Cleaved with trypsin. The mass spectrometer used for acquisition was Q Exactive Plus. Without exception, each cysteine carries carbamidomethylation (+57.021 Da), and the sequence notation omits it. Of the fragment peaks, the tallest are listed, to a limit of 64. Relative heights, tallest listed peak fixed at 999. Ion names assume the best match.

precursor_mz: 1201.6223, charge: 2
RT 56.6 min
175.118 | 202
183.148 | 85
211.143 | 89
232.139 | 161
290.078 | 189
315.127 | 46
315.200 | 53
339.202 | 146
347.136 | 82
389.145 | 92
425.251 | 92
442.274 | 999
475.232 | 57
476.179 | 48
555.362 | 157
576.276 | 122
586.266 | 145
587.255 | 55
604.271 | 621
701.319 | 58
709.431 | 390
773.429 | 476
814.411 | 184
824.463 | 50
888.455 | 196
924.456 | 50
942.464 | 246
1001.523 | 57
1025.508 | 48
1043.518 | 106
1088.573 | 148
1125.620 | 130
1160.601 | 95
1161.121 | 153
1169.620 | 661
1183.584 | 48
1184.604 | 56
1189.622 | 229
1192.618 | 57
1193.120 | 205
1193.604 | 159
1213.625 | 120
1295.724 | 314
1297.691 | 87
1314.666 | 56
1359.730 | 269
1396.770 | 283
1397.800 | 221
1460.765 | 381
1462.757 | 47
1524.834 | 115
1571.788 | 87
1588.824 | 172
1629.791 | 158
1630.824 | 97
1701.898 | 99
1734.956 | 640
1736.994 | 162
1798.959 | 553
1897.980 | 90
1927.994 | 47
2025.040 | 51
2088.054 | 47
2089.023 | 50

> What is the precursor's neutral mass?
First m/z − 1.00728, then × 2: 2401.230 Da.

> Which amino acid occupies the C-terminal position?
The residue is arginine (R).

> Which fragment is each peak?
{"175.12": "y1 +R", "232.14": "y2 +G", "442.27": "y4 +PI", "555.36": "y5 +I", "773.43": "y7 +AM[+15.9949]", "888.46": "y8 +D", "1001.52": "y9 +I", "1088.57": "y10 +S", "1189.62": "y11 +T", "1359.73": "y13 +GI", "1460.77": "y14 +T", "1588.82": "y15 +Q", "1701.90": "y16 +L", "1798.96": "y17 +P", "1927.99": "y18 +E", "2088.05": "y19 +C", "315.20": "b3 +KSV", "475.23": "b4 +C", "604.27": "b5 +E", "701.32": "b6 +P", "814.41": "b7 +L", "942.46": "b8 +Q", "1043.52": "b9 +T", "1213.63": "b11 +GI", "1314.67": "b12 +T", "1629.79": "b15 +SID", "924.46": "b17 2+ +AM[+15.9949]", "425.25": "y4-NH3", "709.43": "y7-CH4SO", "824.46": "y8-CH4SO", "1125.62": "y11-CH4SO", "1295.72": "y13-CH4SO", "1396.77": "y14-CH4SO", "1524.83": "y15-CH4SO", "1571.79": "y15-NH3", "1734.96": "y17-CH4SO", "586.27": "b5-H2O", "587.26": "b5-NH3", "1025.51": "b9-H2O", "576.28": "a5", "1169.62": "precursor-CH4SO 2+", "1192.62": "precursor-H2O 2+", "1193.12": "precursor-NH3 2+", "183.15": "internal PL-CO", "211.14": "internal PL", "290.08": "internal CE", "339.20": "internal PLQ", "347.14": "internal SVC", "389.15": "internal VCE", "476.18": "internal SVCE"}

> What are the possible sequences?
  KSVCEPLQTGITSIDAM[+15.9949]IPIGR 99%

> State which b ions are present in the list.
b3, b4, b5, b6, b7, b8, b9, b11, b12, b15 and b17.